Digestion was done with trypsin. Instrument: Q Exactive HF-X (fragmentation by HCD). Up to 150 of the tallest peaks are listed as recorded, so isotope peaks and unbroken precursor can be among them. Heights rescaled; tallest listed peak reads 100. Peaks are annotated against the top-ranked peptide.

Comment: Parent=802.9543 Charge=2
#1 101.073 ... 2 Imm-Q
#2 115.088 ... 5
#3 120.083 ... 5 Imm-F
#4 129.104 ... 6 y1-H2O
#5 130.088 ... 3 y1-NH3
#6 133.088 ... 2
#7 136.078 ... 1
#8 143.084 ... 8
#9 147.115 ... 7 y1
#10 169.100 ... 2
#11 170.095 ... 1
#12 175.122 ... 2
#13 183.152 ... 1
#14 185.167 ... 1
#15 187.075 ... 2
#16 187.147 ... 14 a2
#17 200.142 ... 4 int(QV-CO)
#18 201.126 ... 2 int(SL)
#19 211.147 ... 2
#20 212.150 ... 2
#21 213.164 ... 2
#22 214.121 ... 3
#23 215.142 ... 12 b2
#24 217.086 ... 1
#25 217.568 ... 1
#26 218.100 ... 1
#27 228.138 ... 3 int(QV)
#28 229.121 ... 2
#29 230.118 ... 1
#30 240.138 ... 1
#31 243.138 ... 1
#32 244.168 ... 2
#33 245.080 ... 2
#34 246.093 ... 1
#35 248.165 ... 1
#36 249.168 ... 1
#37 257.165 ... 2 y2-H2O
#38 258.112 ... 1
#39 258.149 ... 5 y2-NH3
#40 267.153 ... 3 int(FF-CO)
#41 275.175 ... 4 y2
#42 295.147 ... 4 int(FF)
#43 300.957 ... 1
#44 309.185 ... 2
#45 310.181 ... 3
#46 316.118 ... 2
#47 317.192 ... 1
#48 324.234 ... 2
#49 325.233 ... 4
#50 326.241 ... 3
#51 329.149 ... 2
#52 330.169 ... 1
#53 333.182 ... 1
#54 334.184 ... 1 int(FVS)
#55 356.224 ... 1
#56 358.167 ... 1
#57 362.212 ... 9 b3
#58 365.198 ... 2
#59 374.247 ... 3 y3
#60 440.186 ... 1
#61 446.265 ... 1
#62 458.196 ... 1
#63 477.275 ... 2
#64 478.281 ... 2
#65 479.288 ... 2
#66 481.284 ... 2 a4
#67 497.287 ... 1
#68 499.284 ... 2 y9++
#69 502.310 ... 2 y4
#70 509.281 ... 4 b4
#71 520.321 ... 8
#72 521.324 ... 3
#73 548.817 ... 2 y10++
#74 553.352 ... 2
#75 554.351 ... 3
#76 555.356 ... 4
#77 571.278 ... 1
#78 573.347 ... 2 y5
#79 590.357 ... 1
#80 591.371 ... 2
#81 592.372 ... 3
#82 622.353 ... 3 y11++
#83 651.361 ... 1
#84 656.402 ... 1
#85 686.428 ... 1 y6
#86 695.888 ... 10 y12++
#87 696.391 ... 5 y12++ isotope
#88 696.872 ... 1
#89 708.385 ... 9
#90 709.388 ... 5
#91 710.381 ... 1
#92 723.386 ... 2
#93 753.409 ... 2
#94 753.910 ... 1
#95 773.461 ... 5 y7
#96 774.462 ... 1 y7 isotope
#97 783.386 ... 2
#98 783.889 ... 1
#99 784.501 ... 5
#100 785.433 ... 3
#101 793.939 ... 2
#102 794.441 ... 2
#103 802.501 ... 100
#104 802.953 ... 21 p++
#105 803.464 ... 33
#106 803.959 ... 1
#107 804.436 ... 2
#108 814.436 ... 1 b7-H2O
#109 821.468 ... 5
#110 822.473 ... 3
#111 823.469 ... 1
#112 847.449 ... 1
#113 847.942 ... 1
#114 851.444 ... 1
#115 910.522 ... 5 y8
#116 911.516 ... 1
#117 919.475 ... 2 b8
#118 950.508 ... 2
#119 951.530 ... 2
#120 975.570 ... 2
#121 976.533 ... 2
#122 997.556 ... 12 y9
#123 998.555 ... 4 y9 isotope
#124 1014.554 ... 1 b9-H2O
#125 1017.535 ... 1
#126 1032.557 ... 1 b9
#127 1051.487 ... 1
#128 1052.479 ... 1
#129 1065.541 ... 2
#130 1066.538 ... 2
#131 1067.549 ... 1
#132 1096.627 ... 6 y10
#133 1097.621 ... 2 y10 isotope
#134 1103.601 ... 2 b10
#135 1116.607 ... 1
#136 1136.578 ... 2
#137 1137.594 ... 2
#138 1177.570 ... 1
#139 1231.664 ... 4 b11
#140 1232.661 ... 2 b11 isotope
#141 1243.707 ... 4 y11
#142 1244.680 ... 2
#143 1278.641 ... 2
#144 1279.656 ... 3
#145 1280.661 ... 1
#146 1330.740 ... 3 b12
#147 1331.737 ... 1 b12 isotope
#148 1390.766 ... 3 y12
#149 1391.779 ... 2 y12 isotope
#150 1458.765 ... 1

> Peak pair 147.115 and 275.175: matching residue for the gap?
The distance between the peaks is 128.060, which fits the residue mass of glutamine (Q), 128.059.

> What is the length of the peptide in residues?
The peptide has 14 residues.

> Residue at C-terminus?
Lysine [K].

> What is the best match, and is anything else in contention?
- TIFFVSHSLAQVQK (99%)